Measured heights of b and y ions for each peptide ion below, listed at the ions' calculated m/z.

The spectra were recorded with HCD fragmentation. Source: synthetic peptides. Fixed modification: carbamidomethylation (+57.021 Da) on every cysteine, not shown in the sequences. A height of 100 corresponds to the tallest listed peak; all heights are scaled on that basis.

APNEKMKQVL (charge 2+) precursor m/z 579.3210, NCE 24
132.102(6) "y_1"
169.097(4) "b_2"
231.170(6) "y_2"
283.140(2) "b_3"
359.229(2) "y_3"
412.183(3) "b_4"
464.239(9) "b_8++"
487.324(2) "y_4"
495.276(10) "y_8++"
513.774(100) "b_9++"
540.278(2) "b_5"
543.802(24) "y_9++"
618.364(4) "y_5"
671.318(3) "b_6"
746.459(4) "y_6"
799.413(6) "b_7"
927.472(7) "b_8"
989.545(5) "y_8"

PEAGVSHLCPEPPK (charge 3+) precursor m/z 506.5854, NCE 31
147.113(31) "y_1"
171.113(6) "y_3++"
227.103(49) "b_2"
244.166(31) "y_2"
284.160(3) "y_5++"
298.140(9) "b_3"
339.664(25) "b_7++"
341.218(100) "y_3"
355.161(4) "b_4"
396.206(6) "b_8++"
454.230(5) "b_5"
476.221(32) "b_9++"
489.247(11) "y_8++"
532.763(13) "y_9++"
541.262(6) "b_6"
567.314(22) "y_5"
582.298(5) "y_10++"
589.269(30) "b_11++"
610.808(14) "y_11++"
646.327(69) "y_12++"
678.321(10) "b_7"
710.848(36) "y_13++"
727.344(22) "y_6"
840.428(14) "y_7"
951.435(18) "b_9"
1064.519(6) "y_9"
1177.531(3) "b_11"

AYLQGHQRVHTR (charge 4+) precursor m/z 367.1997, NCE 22
175.119(1) "y_1"
207.116(32) "y_3++"
235.108(7) "b_2"
311.842(1) "y_7+++"
330.850(2) "y_8+++"
334.701(1) "y_5++"
348.192(1) "b_3"
373.536(8) "y_9+++"
398.730(4) "y_6++"
411.230(100) "y_10+++"
413.226(1) "y_3"
465.585(35) "y_11+++"
467.260(3) "y_7++"
495.771(45) "y_8++"
559.800(34) "y_9++"
616.342(4) "y_10++"

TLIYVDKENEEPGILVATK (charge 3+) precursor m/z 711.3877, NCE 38
147.113(17) "y_1"
215.139(100) "b_2"
248.160(26) "y_2"
319.198(34) "y_3"
328.223(15) "b_3"
399.758(9) "y_8++"
418.266(21) "y_4"
491.286(2) "b_4"
531.350(17) "y_5"
590.355(1) "b_5"
644.434(3) "y_6"
701.456(9) "y_7"
705.382(1) "b_6"
714.391(2) "y_13++"
771.904(2) "y_14++"
798.508(37) "y_8"
821.438(2) "y_15++"
902.970(1) "y_16++"
927.551(5) "y_9"
959.512(1) "y_17++"
1056.594(2) "y_10"
1170.636(4) "y_11"
1299.679(4) "y_12"
1427.774(1) "y_13"
1542.801(1) "y_14"

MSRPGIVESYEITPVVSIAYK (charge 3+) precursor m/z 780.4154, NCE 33
147.113(28) "y_1"
310.176(14) "y_2"
375.181(12) "b_3"
381.213(16) "y_3"
435.729(9) "b_8++"
438.763(25) "y_8++"
494.297(8) "y_4"
581.329(22) "y_5"
625.298(12) "b_11++"
642.339(34) "b_6"
680.398(25) "y_6"
732.364(15) "b_13++"
741.408(27) "b_7"
779.466(18) "y_7"
780.890(40) "b_14++"
870.450(29) "b_8"
876.519(100) "y_8"
923.474(10) "b_17++"
957.482(37) "b_9"
977.567(37) "y_9"
1090.651(18) "y_10"
1120.546(24) "b_10"
1219.693(17) "y_11"
1249.588(77) "b_11"

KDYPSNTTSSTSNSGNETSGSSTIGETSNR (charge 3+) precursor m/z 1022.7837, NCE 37
175.119(17) "y_1"
244.129(11) "b_2"
289.162(8) "y_2"
376.194(17) "y_3"
407.193(33) "b_3"
477.242(42) "y_4"
591.277(7) "b_5"
606.284(12) "y_5"
663.306(100) "y_6"
705.320(6) "b_6"
776.390(30) "y_7"
806.368(7) "b_7"
877.437(27) "y_8"
907.416(9) "b_8"
964.469(34) "y_9"
1051.501(20) "y_10"
1108.523(49) "y_11"
1195.555(56) "y_12"
1269.559(6) "b_12"
1296.603(32) "y_13"
1383.602(6) "b_13"
1425.645(11) "y_14"
1596.710(4) "y_16"

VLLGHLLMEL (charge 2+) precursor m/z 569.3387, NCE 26
132.102(51) "y_1"
213.160(64) "b_2"
261.145(21) "y_2"
326.244(8) "b_3"
392.185(16) "y_3"
503.791(18) "b_9++"
519.804(7) "y_9++"
633.408(24) "b_6"
746.492(69) "b_7"
812.433(20) "y_7"
877.533(86) "b_8"
925.518(89) "y_8"
1006.575(100) "b_9"
1038.602(9) "y_9"

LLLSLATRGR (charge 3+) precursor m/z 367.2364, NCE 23
175.119(1) "y_1"
227.175(10) "b_2"
232.140(1) "y_2"
245.148(1) "y_4++"
280.667(1) "y_5++"
337.209(2) "y_6++"
340.259(1) "b_3"
380.725(18) "y_7++"
388.242(1) "y_3"
427.292(1) "b_4"
437.267(100) "y_8++"
489.289(1) "y_4"
493.809(24) "y_9++"
560.326(1) "y_5"
673.410(1) "y_6"
760.442(1) "y_7"

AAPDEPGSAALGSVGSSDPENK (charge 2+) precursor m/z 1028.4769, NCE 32
143.081(2) "b_2"
147.113(3) "y_1"
240.134(1) "b_3"
261.156(19) "y_2"
355.161(3) "b_4"
390.198(2) "y_3"
484.204(12) "b_5"
487.251(100) "y_4"
581.257(1) "b_6"
602.278(7) "y_5"
638.278(1) "b_7"
689.310(8) "y_6"
725.310(13) "b_8"
738.352(1) "y_16++"
776.342(7) "y_7"
786.879(40) "y_17++"
796.347(6) "b_9"
833.364(37) "y_8"
851.400(3) "y_18++"
867.384(4) "b_10"
932.432(13) "y_9"
957.440(24) "y_20++"
980.468(3) "b_11"
992.958(2) "y_21++"
1019.464(14) "y_10"
1037.490(1) "b_12"
1076.485(50) "y_11"
1124.522(1) "b_13"
1189.570(25) "y_12"
1223.590(1) "b_14"
1260.607(22) "y_13"
1331.644(12) "y_14"
1418.676(5) "y_15"
1475.697(6) "y_16"
1569.703(1) "b_18"
1572.750(42) "y_17"
1701.793(2) "y_18"
1816.820(1) "y_19"
1913.872(1) "y_20"

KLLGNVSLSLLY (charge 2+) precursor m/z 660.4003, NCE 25
182.081(28) "y_1"
242.186(2) "b_2"
295.165(44) "y_2"
355.270(3) "b_3"
408.249(2) "y_3"
412.292(1) "b_4"
413.263(1) "b_8++"
456.779(12) "b_9++"
513.321(27) "b_10++"
526.335(2) "b_5"
569.863(29) "b_11++"
608.365(2) "y_5"
625.403(9) "b_6"
695.397(2) "y_6"
712.435(3) "b_7"
825.519(10) "b_8"
912.551(22) "b_9"
965.530(1) "y_9"
1025.635(100) "b_10"
1078.614(1) "y_10"
1138.719(25) "b_11"